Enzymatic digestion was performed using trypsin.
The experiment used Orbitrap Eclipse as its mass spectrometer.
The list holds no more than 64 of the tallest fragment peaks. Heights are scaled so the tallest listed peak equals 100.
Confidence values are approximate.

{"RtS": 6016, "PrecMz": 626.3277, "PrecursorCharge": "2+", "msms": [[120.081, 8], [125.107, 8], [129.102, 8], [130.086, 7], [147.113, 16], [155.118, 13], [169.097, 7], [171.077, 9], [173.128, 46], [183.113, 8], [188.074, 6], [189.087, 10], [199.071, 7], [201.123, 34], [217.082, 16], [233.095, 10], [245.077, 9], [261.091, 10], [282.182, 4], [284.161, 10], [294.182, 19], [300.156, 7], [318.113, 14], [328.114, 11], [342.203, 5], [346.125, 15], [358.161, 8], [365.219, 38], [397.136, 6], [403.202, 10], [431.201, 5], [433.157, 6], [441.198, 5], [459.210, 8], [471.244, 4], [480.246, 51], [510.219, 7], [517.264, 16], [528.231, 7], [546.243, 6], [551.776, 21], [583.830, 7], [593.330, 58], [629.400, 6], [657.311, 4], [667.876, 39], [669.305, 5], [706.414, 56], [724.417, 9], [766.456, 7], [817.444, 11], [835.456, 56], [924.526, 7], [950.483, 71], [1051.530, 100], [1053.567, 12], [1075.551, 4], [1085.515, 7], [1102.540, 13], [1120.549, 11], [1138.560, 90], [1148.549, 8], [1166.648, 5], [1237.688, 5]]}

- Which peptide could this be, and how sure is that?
  LSTDELLDAFK 99%

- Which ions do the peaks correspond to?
  1051.53,y9
1138.56,y10
950.48,y8
593.33,y5
706.41,y6
835.46,y7
480.25,y4
173.13,a2
365.22,y3
201.12,b2
294.18,y2
517.26,y9-H2O²⁺
147.11,y1
217.08,int. TD
346.13,int. TDE
817.44,y7-H2O
328.11,int. TDE-H2O
1120.55,y10-H2O
284.16,b3-H2O
189.09,int. ST
245.08,int. DE
171.08,int. ST-H2O
358.16,int. DEL
183.11,b2-H2O
459.21,int. TDEL
129.10,y1-H2O
120.08,Imm-F
528.23,b5-H2O
199.07,int. TD-H2O
300.16,int. LDA
130.09,y1-NH3
546.24,b5
433.16,int. STDE
342.20,int. LLD
471.24,int. DELL
Probably mixed in: MEGIIPAIESAHAVAGALK (3+), giving b2 261.09, b3 318.11, y7 629.40, y8 766.46, y10 924.53, y11 1053.57, y12 1166.65, y13 1237.69